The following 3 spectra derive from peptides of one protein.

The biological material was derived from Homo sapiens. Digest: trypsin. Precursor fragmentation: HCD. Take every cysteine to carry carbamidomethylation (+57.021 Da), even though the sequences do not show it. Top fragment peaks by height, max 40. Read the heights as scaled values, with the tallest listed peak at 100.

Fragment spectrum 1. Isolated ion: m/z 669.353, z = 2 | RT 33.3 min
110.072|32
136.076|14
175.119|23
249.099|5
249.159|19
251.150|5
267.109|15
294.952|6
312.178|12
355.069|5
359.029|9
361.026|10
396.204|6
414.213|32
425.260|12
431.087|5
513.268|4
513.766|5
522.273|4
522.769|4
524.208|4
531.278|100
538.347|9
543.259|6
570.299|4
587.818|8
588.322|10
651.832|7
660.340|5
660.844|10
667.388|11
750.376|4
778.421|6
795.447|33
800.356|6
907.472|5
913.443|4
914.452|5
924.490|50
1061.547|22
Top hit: YLHEQEILHR
Reliability: 99%
Next best: none close
Labelled peaks:
110.072: H immonium
136.076: Y immonium
175.119: y1+
249.099: internal HE-H2O
249.159: a2+
251.150: internal LH
267.109: internal HE
312.178: y2+
396.204: b3-H2O+
414.213: b3+
425.260: y3+
513.766: b8++
522.273: y8-H2O++
522.769: y8-NH3++
524.208: internal HEQE
531.278: y8++
538.347: y4+
543.259: b4+
587.818: y9++
588.322: y9++ iso1
660.340: precursor-H2O++
660.844: precursor-NH3++
667.388: y5+
778.421: y6-NH3+
795.447: y6+
800.356: b6+
913.443: b7+
914.452: b7+ iso1
924.490: y7+
1061.547: y8+

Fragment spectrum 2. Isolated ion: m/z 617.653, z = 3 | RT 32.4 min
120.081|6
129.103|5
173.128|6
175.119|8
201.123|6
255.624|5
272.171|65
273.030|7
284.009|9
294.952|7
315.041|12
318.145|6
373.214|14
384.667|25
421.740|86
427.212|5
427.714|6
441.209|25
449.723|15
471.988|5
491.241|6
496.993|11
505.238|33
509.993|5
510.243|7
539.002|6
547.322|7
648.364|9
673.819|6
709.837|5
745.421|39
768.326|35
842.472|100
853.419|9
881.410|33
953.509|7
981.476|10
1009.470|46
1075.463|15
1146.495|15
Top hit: HRTDEELQPPTTTVAR
Reliability: 99%
Next best: none close
Labelled peaks:
173.128: internal TV-CO
175.119: y1+
201.123: internal TV
255.624: b4++
373.214: y7++
384.667: b6++
421.740: y8++
441.209: b7++
505.238: b8++
510.243: b4+
547.322: y5+
648.364: y6+
745.421: y7+
768.326: b6+
842.472: y8+
853.419: a7+
881.410: b7+
953.509: y9-NH3+
981.476: a8+
1009.470: b8+

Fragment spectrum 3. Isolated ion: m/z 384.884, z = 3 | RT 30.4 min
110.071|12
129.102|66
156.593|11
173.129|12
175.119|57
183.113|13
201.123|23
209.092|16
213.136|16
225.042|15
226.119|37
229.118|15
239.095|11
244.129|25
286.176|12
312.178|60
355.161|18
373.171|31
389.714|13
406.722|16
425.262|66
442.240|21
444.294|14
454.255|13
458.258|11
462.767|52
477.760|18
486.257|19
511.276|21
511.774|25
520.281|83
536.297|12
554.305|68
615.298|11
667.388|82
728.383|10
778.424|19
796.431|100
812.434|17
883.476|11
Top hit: IDKEIELHR
Reliability: 99%
Next best: none close
Labelled peaks:
110.071: H immonium
156.593: y2++
175.119: y1+
201.123: a2+
213.136: y3++
229.118: b2+
244.129: internal DK
312.178: y2+
355.161: internal DKE-H2O
373.171: internal DKE
389.714: y6-H2O++
425.262: y3+
454.255: y7-NH3++
458.258: a4+
462.767: y7++
486.257: b4+
511.276: y8-H2O++
511.774: y8-H2O++ iso1
520.281: y8++
536.297: y4-H2O+
554.305: y4+
667.388: y5+
728.383: b6+
778.424: y6-H2O+
796.431: y6+

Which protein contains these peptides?
Serine/threonine-protein kinase PLK2 (PLK2, Q9NYY3).

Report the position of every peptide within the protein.
IDKEIELHR (127-135), YLHEQEILHR (195-204), HRTDEELQPPTTTVAR (414-429).

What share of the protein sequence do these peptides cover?
That is 35 of 685 residues, so 5%.